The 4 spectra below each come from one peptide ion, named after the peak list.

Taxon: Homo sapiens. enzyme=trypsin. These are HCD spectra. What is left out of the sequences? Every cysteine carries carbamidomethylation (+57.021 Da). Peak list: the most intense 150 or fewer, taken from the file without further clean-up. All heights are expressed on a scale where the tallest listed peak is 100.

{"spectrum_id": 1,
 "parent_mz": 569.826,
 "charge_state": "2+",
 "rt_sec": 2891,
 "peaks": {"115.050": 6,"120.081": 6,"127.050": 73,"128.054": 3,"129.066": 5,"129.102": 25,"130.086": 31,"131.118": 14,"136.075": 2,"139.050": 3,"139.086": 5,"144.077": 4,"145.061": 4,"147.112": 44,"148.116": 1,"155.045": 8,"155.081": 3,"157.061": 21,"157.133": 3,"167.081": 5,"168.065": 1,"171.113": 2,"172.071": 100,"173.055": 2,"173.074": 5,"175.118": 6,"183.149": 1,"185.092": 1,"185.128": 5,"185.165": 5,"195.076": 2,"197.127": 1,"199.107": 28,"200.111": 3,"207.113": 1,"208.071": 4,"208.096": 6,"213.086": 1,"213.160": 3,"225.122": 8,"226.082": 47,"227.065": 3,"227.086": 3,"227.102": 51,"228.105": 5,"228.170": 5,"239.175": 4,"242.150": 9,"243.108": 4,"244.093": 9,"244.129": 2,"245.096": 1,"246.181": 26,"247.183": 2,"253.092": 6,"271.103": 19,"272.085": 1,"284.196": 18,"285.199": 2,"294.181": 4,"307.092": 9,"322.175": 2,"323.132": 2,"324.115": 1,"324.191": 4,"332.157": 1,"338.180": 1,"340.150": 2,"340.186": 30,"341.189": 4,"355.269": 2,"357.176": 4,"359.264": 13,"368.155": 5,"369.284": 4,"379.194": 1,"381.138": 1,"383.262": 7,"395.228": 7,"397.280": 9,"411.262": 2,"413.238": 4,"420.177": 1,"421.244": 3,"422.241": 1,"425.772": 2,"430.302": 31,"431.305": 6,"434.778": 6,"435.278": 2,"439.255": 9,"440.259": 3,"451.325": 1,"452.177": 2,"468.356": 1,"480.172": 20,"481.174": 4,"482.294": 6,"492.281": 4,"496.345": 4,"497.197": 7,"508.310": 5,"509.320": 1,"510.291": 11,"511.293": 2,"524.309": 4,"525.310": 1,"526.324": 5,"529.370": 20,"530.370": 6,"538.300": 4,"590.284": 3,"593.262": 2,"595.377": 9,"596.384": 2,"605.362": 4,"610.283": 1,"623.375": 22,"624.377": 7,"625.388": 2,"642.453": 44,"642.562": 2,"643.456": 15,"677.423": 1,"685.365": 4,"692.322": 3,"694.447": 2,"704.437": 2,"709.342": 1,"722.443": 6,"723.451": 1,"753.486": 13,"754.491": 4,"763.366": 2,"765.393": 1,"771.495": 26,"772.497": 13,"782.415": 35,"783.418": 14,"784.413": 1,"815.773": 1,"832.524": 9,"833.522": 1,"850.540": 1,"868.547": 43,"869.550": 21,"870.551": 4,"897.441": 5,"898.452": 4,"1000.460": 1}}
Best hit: (ac)-GGNPELVALVK
Certainty: confident
Backbone bonds with an ion: 9 of 10; Source protein: Geranylgeranyl pyrophosphate synthase (GGPS1, O95749); Protein's organism: Homo sapiens
Ions assigned:
ion	m/z
y1	147.112
y2	246.181
y3	359.264
y4	430.302
y5	529.370
y6	642.453
y7	771.495
y8	868.547
y8^2	434.778
b2	157.061
b3	271.103
b4	368.155
b5	497.197
b6	610.283
y1-H2O	129.102
y1-NH3	130.086
y2-H2O	228.170
y7-H2O	753.486
y8-H2O	850.540
y8-H2O^2	425.772
b2-H2O	139.050
b3-H2O	253.092
b5-NH3	480.172
b7-NH3	692.322
b8-NH3	763.366
a2	129.066
a3	243.108
internal LVA	284.196
internal PEL-H2O	322.175
internal PEL	340.186
internal VALV	383.262
internal LVAL	397.280
internal ELVA	413.238
internal PELV	439.255
internal PELVA	510.291
internal PELVAL	623.375
y1 M+1	148.116
y2 M+1	247.183
internal LVA M+1	285.199
internal PEL M+1	341.189
y4 M+1	431.305
y8^2 M+1	435.278
internal PELV M+1	440.259
b5-NH3 M+1	481.174
internal PELVA M+1	511.293
y5 M+1	530.370
internal PELVAL M+1	624.377
y6 M+1	643.456
y7-H2O M+1	754.491
y7 M+1	772.497
y8 M+1	869.550
y8 M+2	870.551

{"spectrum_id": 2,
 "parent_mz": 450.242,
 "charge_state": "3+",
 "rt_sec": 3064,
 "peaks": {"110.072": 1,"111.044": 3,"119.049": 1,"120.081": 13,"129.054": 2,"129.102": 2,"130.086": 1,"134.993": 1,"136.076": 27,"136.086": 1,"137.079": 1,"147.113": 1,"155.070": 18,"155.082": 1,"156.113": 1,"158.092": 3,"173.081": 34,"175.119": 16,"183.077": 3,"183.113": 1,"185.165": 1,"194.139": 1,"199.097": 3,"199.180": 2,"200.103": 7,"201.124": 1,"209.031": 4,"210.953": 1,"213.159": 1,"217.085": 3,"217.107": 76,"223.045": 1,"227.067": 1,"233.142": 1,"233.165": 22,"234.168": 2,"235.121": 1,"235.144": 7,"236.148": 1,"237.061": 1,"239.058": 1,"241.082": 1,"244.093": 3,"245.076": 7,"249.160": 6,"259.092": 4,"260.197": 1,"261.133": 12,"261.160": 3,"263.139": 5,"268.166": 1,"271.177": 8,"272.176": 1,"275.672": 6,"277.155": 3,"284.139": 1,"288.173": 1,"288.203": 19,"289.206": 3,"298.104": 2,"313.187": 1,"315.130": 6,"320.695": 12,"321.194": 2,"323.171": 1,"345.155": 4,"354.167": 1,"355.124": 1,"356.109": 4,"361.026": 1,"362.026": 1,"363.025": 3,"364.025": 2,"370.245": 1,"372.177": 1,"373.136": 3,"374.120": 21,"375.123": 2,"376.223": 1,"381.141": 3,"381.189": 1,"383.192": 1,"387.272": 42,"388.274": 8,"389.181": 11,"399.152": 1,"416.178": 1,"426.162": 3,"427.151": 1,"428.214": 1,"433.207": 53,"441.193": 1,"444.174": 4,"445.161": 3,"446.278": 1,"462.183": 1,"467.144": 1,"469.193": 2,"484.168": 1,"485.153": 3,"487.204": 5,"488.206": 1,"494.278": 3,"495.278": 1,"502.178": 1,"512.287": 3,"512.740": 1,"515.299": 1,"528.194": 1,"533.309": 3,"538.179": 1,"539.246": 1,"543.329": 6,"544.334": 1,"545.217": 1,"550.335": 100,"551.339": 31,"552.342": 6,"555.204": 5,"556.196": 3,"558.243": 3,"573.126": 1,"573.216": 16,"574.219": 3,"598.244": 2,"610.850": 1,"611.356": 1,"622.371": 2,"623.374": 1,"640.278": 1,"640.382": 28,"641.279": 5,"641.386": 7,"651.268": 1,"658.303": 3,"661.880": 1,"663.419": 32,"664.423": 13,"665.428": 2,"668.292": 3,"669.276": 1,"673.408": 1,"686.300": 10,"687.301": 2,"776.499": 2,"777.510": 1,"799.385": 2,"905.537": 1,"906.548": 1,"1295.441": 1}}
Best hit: AQN(deam)EEILYVLR
Certainty: confident
Backbone bonds with an ion: 9 of 10; Source protein: UDP-glucose:glycoprotein glucosyltransferase 2 (UGGT2, Q9NYU1); Protein's organism: Homo sapiens
Ions assigned:
ion	m/z
y1	175.119
y2	288.203
y3	387.272
y3^2	194.139
y4	550.335
y4^2	275.672
y5	663.419
y6	776.499
b2	200.103
b3	315.130
b4	444.174
b5	573.216
b6	686.300
b7	799.385
y1-NH3	158.092
y2-NH3	271.177
y3-NH3	370.245
y4-NH3	533.309
b2-NH3	183.077
b3-NH3	298.104
b4-H2O	426.162
b4-NH3	427.151
b5-H2O	555.204
b6-H2O	668.292
b6-NH3	669.276
a4	416.178
a5	545.217
a6	658.303
internal VL-CO	185.165
internal VL	213.159
internal N(deam)E-H2O	227.067
internal YV-CO	235.144
internal EE-H2O	241.082
internal QN(deam)	244.093
internal N(deam)E	245.076
internal LY-CO	249.160
internal EE	259.092
internal YV	263.139
internal LY	277.155
internal EEI-H2O	354.167
internal QN(deam)E-H2O	355.124
internal N(deam)EE-H2O	356.109
internal EEI	372.177
internal QN(deam)E	373.136
internal N(deam)EE	374.120
internal LYV	376.223
internal N(deam)EEI	487.204
internal QN(deam)EE	502.178
immonium Y	136.076
immonium Y M+1	137.079
internal YV-CO M+1	236.148
y2 M+1	289.206
internal N(deam)EE M+1	375.123
y3 M+1	388.274
internal N(deam)EEI M+1	488.206
y4 M+1	551.339
y4 M+2	552.342
b5 M+1	574.219
y5 M+1	664.423
y5 M+2	665.428
b6 M+1	687.301

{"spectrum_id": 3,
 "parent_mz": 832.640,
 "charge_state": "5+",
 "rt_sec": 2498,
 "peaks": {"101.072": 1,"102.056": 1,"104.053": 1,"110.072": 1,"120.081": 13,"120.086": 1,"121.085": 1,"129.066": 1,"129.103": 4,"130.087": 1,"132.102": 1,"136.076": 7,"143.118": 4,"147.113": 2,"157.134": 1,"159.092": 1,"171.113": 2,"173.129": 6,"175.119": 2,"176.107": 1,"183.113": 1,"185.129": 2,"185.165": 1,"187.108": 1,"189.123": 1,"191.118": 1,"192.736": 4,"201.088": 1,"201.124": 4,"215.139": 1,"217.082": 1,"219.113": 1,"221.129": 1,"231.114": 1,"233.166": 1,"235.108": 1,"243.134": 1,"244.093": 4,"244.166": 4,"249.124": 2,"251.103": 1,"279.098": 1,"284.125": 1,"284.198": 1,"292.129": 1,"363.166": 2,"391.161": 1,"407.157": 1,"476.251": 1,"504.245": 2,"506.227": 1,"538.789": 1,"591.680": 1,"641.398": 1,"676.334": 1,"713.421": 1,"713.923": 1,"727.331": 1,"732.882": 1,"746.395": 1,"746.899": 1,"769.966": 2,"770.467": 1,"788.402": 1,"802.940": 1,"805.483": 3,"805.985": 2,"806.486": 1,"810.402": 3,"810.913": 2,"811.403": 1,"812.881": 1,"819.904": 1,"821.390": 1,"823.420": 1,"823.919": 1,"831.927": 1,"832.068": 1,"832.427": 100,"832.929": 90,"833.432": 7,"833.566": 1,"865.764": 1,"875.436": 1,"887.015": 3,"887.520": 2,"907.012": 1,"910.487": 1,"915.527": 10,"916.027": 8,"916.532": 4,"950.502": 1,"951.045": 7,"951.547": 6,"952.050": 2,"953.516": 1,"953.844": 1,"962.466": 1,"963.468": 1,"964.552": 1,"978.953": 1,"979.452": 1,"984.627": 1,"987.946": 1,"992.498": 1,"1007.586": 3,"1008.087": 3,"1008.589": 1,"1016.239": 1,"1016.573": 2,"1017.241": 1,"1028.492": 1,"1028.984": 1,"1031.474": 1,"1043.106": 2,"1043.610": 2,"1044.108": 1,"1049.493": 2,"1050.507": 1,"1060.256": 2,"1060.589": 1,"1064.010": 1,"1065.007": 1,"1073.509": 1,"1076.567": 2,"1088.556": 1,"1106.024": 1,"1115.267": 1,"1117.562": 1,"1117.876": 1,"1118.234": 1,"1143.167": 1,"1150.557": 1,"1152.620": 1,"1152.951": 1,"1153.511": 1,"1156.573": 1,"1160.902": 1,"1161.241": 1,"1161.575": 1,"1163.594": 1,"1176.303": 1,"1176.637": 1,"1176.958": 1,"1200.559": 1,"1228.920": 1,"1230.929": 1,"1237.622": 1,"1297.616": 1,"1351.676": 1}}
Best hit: AGDFLEANYMNLQRSYTVAIAGYALAQMGRLKGPLLNK via the M+1 peak
Certainty: fairly confident
Backbone bonds with an ion: 17 of 37; Source protein: Complement C3 (C3, P01024); Protein's organism: Homo sapiens
Ions assigned:
ion	m/z
y1	147.113
y4^2	244.166
y6	641.398
y13^2	713.421
y14^2	769.966
y15^2	805.483
y16^2	887.015
y16^3	591.680
y17^2	915.527
y18^2	951.045
y19^2	1007.586
y20^2	1043.106
y22^2	1143.167
y28^3	1016.239
b2	129.066
b3	244.093
b4	391.161
b5	504.245
y1-H2O	129.103
y1-NH3	130.087
y17-NH3^2	907.012
b17-H2O^2	978.953
b18-H2O^2	1028.492
b19-H2O^2	1064.010
a2	101.072
a4	363.166
a5	476.251
internal VA-CO	143.118
internal AI-CO	157.134
internal VA	171.113
internal TV-CO	173.129
internal TV-H2O	183.113
internal AI	185.129
internal EA	201.088
internal TV	201.124
internal LE-CO	215.139
internal YA	235.108
internal LE	243.134
internal SY	251.103
internal VAI	284.198
internal AGY	292.129
immonium E	102.056
immonium M	104.053
immonium F	120.081
immonium Y	136.076
immonium F M+1	121.085
y13^2 M+1	713.923
y14^2 M+1	770.467
y15^2 M+1	805.985
y15^2 M+2	806.486
y16^2 M+1	887.520
y17^2 M+1	916.027
y17^2 M+2	916.532
y18^2 M+1	951.547
y18^2 M+2	952.050
b17-H2O^2 M+1	979.452
y19^2 M+1	1008.087
y19^2 M+2	1008.589
y28^3 M+1	1016.573
y20^2 M+1	1043.610
y20^2 M+2	1044.108

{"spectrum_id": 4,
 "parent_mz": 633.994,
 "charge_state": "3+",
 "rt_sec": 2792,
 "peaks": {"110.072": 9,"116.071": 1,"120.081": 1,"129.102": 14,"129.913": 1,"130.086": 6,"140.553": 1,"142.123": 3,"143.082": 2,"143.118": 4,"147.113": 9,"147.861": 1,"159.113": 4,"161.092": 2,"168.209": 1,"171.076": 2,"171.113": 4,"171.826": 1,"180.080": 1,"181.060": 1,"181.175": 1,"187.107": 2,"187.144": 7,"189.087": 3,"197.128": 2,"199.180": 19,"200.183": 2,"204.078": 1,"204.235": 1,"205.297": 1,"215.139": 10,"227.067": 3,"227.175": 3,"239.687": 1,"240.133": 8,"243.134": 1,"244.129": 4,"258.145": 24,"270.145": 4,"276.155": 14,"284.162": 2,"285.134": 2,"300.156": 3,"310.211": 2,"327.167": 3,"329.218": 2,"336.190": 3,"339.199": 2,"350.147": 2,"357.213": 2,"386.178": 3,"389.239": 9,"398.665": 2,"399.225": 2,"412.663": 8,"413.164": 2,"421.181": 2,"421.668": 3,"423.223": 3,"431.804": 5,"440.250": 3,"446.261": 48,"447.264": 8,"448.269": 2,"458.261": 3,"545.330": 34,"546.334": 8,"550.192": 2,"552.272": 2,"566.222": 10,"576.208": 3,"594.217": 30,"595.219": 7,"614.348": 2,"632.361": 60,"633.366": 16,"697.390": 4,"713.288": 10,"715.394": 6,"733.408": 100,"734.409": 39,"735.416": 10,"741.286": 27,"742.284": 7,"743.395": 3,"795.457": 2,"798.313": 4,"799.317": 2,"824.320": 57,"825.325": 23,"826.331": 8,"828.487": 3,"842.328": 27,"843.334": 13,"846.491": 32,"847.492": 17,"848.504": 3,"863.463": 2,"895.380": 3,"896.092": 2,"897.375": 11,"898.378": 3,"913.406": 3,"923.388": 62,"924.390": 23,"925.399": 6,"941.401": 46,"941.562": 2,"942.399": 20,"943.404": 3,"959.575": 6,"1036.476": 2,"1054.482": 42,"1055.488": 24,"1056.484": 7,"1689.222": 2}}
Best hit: (pyro)-QDETHFTVIITSVGLEK
Certainty: confident
Backbone bonds with an ion: 13 of 16; Source protein: HEPACAM family member 2 (HEPACAM2, A8MVW5); Protein's organism: Homo sapiens
Ions assigned:
ion	m/z
y1	147.113
y2	276.155
y3	389.239
y4	446.261
y5	545.330
y6	632.361
y7	733.408
y8	846.491
y9	959.575
b2	227.067
b5	594.217
b6	741.286
b7	842.328
b7^2	421.668
b8	941.401
b9	1054.482
y1-H2O	129.102
y1-NH3	130.086
y2-H2O	258.145
y6-H2O	614.348
y7-H2O	715.394
y8-H2O	828.487
y9-H2O	941.562
b5-H2O	576.208
b7-H2O	824.320
b7-H2O^2	412.663
b8-H2O	923.388
b9-H2O	1036.476
a5	566.222
a6	713.288
a8	913.406
internal GL-CO	143.118
internal SV-CO	159.113
internal TS-CO	161.092
internal TS-H2O	171.076
internal GL	171.113
internal SV	187.107
internal IT-CO	187.144
internal TS	189.087
internal IT-H2O	197.128
internal II-CO	199.180
internal IT	215.139
internal II	227.175
internal LE	243.134
internal SVG	244.129
internal HF	285.134
internal GLE	300.156
internal SVGL	357.213
internal VGLE	399.225
immonium H	110.072
immonium F	120.081
internal II-CO M+1	200.183
b7-H2O^2 M+1	413.164
y4 M+1	447.264
y4 M+2	448.269
y5 M+1	546.334
b5 M+1	595.219
y6 M+1	633.366
y7 M+1	734.409
y7 M+2	735.416
b6 M+1	742.284
b7-H2O M+1	825.325
b7-H2O M+2	826.331
b7 M+1	843.334
y8 M+1	847.492
b8-H2O M+1	924.390
b8-H2O M+2	925.399
b8 M+1	942.399
b8 M+2	943.404
b9 M+1	1055.488
b9 M+2	1056.484